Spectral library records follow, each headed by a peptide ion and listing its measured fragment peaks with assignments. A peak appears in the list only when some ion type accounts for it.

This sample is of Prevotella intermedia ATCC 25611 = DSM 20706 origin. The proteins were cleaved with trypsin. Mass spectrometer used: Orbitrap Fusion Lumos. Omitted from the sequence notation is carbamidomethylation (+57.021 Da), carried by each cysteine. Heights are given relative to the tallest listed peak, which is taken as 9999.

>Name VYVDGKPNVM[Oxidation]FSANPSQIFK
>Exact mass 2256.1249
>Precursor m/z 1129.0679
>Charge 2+
m/e|Relative|assignment
129.102|6269|y1-H2O
130.086|683|y1-NH3
136.075|2286|Imm-Y
147.112|1352|y1
186.123|3527|GK internal
212.103|1132|PN internal
235.144|6786|a2
263.139|9999|b2
272.124|1883|VDG internal
283.140|4011|ANP internal
294.181|3188|y2
295.140|1349|PSQ-H2O internal
301.151|3601|DGK internal
311.171|1119|PNV internal
313.151|2707|PSQ internal
362.207|1114|b3
378.166|1538|YVD internal
400.219|1828|VDGK internal
407.265|1692|y3
426.235|1108|PSQI internal
435.188|2173|YVDG internal
458.207|920|PNVM[Oxidation] internal
477.234|1537|b4
506.262|580|a5
534.256|1031|b5
535.325|903|y4
605.273|698|PNVM[Oxidation]F internal
622.355|536|y5
644.341|746|b6-H2O
662.351|1902|b6
719.408|8481|y6
759.403|540|b7
798.397|598|y14^2+
798.897|668|y14^2+ isotope
833.451|2335|y7
890.956|641|y16^2+
891.456|1106|y16^2+ isotope
904.487|1488|y8
944.518|846|a9
972.511|864|b9
991.519|1741|y9
1097.070|1543|p-CH4SO^2+
1097.571|2751|p-CH4SO^2+ isotope
1138.587|1732|y10
1221.621|2251|y11-CH4SO
1285.623|1405|y11
1320.692|722|y12-CH4SO
1474.731|1243|b14-CH4SO
1531.787|8090|y14-CH4SO
1538.728|1618|b14
1595.785|4858|y14
END
Probability: 0.99